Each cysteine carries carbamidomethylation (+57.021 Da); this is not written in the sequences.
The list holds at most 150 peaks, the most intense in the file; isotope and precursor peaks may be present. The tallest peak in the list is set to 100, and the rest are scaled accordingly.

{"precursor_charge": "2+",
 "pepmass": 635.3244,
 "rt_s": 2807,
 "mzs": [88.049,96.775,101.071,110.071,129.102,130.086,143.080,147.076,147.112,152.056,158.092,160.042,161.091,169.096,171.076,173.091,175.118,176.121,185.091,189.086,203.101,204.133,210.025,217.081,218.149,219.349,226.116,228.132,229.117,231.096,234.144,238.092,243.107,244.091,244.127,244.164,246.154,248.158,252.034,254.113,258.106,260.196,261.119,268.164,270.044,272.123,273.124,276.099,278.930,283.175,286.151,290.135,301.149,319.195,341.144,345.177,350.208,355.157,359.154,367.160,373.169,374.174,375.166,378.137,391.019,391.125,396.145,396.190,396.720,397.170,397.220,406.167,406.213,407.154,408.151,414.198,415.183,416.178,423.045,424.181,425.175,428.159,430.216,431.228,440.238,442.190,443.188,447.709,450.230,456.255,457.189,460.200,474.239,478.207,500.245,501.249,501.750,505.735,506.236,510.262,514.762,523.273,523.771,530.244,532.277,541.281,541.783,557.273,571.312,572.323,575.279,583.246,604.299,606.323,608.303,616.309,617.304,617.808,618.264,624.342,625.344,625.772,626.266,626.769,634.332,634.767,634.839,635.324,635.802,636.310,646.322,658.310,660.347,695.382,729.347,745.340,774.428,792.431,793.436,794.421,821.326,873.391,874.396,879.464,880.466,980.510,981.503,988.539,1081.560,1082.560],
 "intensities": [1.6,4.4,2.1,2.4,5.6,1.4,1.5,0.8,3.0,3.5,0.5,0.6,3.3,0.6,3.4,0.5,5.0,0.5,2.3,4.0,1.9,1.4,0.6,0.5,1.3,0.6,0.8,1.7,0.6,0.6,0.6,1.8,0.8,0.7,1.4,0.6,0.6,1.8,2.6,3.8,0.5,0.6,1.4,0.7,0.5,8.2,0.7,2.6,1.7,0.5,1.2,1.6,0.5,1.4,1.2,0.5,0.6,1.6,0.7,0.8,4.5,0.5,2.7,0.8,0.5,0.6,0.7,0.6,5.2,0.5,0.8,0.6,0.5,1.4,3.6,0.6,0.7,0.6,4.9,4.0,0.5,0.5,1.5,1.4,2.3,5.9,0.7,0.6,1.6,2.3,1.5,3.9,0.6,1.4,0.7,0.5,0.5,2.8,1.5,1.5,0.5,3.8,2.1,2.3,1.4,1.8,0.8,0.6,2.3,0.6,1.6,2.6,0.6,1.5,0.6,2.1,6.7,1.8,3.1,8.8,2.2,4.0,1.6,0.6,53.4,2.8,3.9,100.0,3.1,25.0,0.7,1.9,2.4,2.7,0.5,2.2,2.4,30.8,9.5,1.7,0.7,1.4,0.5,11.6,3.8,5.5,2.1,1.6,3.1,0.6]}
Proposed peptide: TSTTSPAPAHTAK
Chance of being right: 99%
PTMs: none | Elemental formula: C53H88N16O20 | Share of listed intensity explained: 51% | Backbone bonds with an ion: 10 of 12 | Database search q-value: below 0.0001 | Precursor neutral mass: 1268.634 Da | Stretches of unproven order: T1-S2, P8-A9
Interpreted peaks: y1 at 147.112; y2 at 218.149; y3 at 319.195; y4 at 456.255; y6 at 624.342; y7 at 695.382; y8 at 792.431; y8^2+ at 396.720; y9 at 879.464; y9^2+ at 440.238; y10 at 980.510; y11 at 1081.560; y11^2+ at 541.281; b2 at 189.086; b3 at 290.135; b5 at 478.207; y1-H2O at 129.102; y1-NH3 at 130.086; y5-NH3 at 510.262; y8-H2O at 774.428; y9-H2O^2+ at 431.228; y11-H2O^2+ at 532.277; b2-H2O at 171.076; b3-H2O at 272.123; b4-H2O at 373.169; b5-H2O at 460.200; a2 at 161.091; precursor^2+ at 635.324; PA internal at 169.096; TA internal at 173.091; SP internal at 185.091; TT internal at 203.101; Imm-H at 110.071; b3-H2O iso1 at 273.124; b4-H2O iso1 at 374.174; y8^2+ iso1 at 397.220; y11^2+ iso1 at 541.783; y6 iso1 at 625.344; y8 iso1 at 793.436; y9 iso1 at 880.466; y11 iso1 at 1082.560

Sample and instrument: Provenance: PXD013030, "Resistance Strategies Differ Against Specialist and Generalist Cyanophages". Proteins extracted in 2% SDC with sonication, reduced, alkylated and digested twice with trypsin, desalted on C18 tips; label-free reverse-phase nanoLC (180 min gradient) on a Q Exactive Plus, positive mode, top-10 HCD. Recorded for this sample: organism: Synechococcus; treatment: cyanophage infection. The peptides result from digestion with trypsin. Fragment ions were generated by HCD.